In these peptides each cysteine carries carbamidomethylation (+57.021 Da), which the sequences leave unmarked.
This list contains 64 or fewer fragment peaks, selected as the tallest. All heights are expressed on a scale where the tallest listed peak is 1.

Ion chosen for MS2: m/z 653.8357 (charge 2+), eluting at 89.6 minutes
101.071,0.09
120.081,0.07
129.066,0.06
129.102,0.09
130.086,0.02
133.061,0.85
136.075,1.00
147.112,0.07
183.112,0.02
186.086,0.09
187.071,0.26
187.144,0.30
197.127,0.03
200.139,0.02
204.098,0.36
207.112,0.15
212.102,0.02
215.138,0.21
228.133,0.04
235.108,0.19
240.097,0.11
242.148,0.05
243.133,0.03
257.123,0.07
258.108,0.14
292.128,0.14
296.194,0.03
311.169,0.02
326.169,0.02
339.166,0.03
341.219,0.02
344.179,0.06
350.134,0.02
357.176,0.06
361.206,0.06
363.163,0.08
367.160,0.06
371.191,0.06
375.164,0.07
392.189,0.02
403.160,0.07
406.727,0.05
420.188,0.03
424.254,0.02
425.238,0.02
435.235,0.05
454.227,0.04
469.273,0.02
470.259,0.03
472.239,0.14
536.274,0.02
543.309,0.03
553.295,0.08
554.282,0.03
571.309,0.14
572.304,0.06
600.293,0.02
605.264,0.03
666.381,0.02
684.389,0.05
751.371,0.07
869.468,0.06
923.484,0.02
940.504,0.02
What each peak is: 101.071 = immonium Q; 129.066 = internal GA; 133.061 = y1; 136.075 = immonium Y; 186.086 = y2-H2O; 187.071 = y2-NH3; 187.144 = a2; 197.127 = b2-H2O; 200.139 = internal QV-CO; 204.098 = y2; 207.112 = internal AY-CO; 215.138 = b2; 228.133 = internal QV; 235.108 = internal AY; 240.097 = internal EQ-H2O; 242.148 = internal IQ; 243.133 = internal LE; 257.123 = internal QGA; 258.108 = internal EQ; 292.128 = internal GAY; 326.169 = b3-H2O; 339.166 = internal EQV-H2O; 341.219 = internal QVI; 344.179 = b3; 350.134 = y3-NH3; 357.176 = internal EQV; 363.163 = internal GAYA; 367.160 = y3; 371.191 = internal LEQ; 420.188 = y4-H2O; 454.227 = b4-H2O; 469.273 = internal QVIQ; 470.259 = internal LEQV; 472.239 = b4; 543.309 = a5; 553.295 = b5-H2O; 554.282 = b5-NH3; 571.309 = b5; 666.381 = b6-H2O; 684.389 = b6; 869.468 = b8; 923.484 = b9-NH3; 940.504 = b9
Sequences that fit: {"TLEQVIQGAYAN": "confident"}
Mods: none
Theoretical neutral mass: 1305.6565 Da
Explained intensity: 85%
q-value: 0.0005

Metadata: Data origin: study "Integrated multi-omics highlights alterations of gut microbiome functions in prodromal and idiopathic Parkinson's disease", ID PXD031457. Proteolytic enzyme: trypsin. Acquisition was done on Q Exactive HF.